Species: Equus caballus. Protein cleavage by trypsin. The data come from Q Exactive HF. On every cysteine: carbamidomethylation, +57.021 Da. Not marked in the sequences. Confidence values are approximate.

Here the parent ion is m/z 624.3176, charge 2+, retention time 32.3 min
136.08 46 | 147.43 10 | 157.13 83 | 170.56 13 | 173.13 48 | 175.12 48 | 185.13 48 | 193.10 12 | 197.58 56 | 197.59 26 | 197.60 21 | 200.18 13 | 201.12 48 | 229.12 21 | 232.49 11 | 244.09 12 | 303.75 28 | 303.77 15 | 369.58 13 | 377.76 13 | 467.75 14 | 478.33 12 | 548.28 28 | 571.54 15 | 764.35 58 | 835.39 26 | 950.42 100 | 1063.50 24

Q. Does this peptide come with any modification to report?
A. No.

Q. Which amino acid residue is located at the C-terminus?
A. R (arginine).

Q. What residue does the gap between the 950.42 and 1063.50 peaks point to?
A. For a gap of 113.08, the match is leucine or isoleucine (L/I), with residue mass 113.08.

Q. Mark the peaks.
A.
175.12 y1
548.28 y5
764.35 y7
835.39 y8
950.42 y9
1063.50 y10
185.13 b2
157.13 a2
201.12 int. ID-CO
229.12 int. ID

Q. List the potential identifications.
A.
#1 ALIDASEANSTR [0.99]

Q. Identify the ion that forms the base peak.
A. At m/z 950.42: y9, corresponding to the last 9 residues (DASEANSTR), charge 1+.

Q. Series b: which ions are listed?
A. b2.